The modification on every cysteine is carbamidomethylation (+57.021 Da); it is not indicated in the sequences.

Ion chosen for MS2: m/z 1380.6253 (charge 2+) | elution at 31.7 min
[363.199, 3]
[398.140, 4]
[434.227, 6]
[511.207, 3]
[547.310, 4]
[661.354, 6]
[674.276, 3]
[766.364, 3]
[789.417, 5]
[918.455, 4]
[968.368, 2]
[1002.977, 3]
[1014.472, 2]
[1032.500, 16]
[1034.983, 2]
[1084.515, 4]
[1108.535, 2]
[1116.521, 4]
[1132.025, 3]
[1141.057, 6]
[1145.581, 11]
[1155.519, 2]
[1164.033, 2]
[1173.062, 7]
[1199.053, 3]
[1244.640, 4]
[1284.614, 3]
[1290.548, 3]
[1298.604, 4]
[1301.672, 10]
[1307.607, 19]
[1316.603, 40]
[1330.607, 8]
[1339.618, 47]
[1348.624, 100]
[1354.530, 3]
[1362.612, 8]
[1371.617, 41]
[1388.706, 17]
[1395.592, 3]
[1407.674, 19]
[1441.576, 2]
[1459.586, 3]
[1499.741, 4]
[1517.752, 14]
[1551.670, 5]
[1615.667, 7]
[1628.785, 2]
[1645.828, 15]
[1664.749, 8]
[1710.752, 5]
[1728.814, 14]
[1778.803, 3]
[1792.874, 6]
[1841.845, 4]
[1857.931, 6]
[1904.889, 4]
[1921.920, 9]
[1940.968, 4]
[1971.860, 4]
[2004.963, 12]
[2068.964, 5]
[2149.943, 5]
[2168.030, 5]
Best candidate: EGNDLYM[+15.9949]EM[+15.9949]KESGVINEQNLAESK (tentative); alternatively EGNDLYM[+15.9949]EM[+15.9949]KESGVINEQNIAESK (tentative)
Mass alone cannot separate the I and L versions.
Peaks accounted for (top candidate):
[363.199, 3] <?>
[398.140, 4] <?>
[434.227, 6] <y4>
[511.207, 3] <?>
[547.310, 4] <y5>
[661.354, 6] <y6>
[674.276, 3] <b6-18>
[766.364, 3] <?>
[789.417, 5] <y7>
[918.455, 4] <y8>
[968.368, 2] <b8>
[1002.977, 3] <?>
[1014.472, 2] <?>
[1032.500, 16] <y9>
[1034.983, 2] <y18^2>
[1084.515, 4] <y19-64^2>
[1108.535, 2] <?>
[1116.521, 4] <y19^2>
[1132.025, 3] <?>
[1141.057, 6] <y20-64^2>
[1145.581, 11] <y10>
[1155.519, 2] <?>
[1164.033, 2] <?>
[1173.062, 7] <y20^2>
[1199.053, 3] <?>
[1244.640, 4] <y11>
[1284.614, 3] <?>
[1290.548, 3] <?>
[1298.604, 4] <?>
[1301.672, 10] <y12>
[1307.607, 19] <y23-17^2>
[1316.603, 40] <?>
[1330.607, 8] <?>
[1339.618, 47] <?>
[1348.624, 100] <prec-64^2>
[1354.530, 3] <b11-18>
[1362.612, 8] <?>
[1371.617, 41] <prec-18^2>
[1388.706, 17] <y13>
[1395.592, 3] <?>
[1407.674, 19] <?>
[1441.576, 2] <b12-18>
[1459.586, 3] <b12>
[1499.741, 4] <y14-18>
[1517.752, 14] <y14>
[1551.670, 5] <b14-64>
[1615.667, 7] <b14>
[1628.785, 2] <?>
[1645.828, 15] <y15>
[1664.749, 8] <b15-64>
[1710.752, 5] <b15-18>
[1728.814, 14] <?>
[1778.803, 3] <b16-64>
[1792.874, 6] <y16>
[1841.845, 4] <?>
[1857.931, 6] <y17-64>
[1904.889, 4] <y17-17>
[1921.920, 9] <y17>
[1940.968, 4] <?>
[1971.860, 4] <b17>
[2004.963, 12] <y18-64>
[2068.964, 5] <y18>
[2149.943, 5] <b19-64>
[2168.030, 5] <y19-64>

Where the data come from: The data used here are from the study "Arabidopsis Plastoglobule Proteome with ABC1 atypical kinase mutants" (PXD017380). Sample organism: Arabidopsis thaliana. Sample conditions: strain: Col-0; time: 2.5 weeks growth; medium: soil, 16 hour photoperiod. The proteins underwent trypsin digestion. These spectra were measured on Q Exactive.